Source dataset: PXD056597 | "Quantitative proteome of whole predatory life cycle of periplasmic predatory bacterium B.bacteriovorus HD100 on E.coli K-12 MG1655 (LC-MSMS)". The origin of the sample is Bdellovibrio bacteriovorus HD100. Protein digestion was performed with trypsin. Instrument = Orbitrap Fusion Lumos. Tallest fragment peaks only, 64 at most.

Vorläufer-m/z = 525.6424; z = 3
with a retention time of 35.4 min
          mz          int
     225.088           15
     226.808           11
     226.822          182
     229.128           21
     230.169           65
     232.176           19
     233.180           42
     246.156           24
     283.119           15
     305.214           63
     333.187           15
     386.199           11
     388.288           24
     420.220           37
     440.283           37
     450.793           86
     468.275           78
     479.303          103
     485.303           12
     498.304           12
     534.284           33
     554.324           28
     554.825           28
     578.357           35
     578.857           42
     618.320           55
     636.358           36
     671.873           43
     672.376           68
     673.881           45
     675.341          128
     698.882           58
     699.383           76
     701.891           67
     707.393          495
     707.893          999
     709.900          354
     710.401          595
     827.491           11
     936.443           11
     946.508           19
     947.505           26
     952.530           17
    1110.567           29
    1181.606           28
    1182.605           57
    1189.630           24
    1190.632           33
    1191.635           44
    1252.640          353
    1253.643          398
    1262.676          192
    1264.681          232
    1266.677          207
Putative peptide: [TMTpro]-YK[TMTpro]GPTSSAR
Conf.: fairly high
Mods: a TMTpro tag on the N-terminus and a TMTpro tag on K2
Theoretical neutral mass: 1573.9073 Da
Explained intensity: 14%
Cleavages seen: 6 of 8
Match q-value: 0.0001
Source protein: Tol-Pal system protein TolB (tolB, Q6MRB2)
Location: 151-159
Organism: Bdellovibrio bacteriovorus
Neutral mass: 1573.905 Da
Interpreted peaks: 246.156 [y2 +AR], 333.187 [y3 +S], 420.220 [y4 +S], 618.320 [y6 +PT], 675.341 [y7 +G], 554.324 [y8(2+) +K[TMTpro]], 468.275 [b1 +[TMTpro]-Y], 450.793 [b2(2+) +K[TMTpro]], 479.303 [b3(2+) +G], 578.357 [b5(2+) +PT], 229.128 [y2-17], 440.283 [a1], 305.214 [tag ion], 554.825 [y8(2+)+i], 578.857 [b5(2+)+i]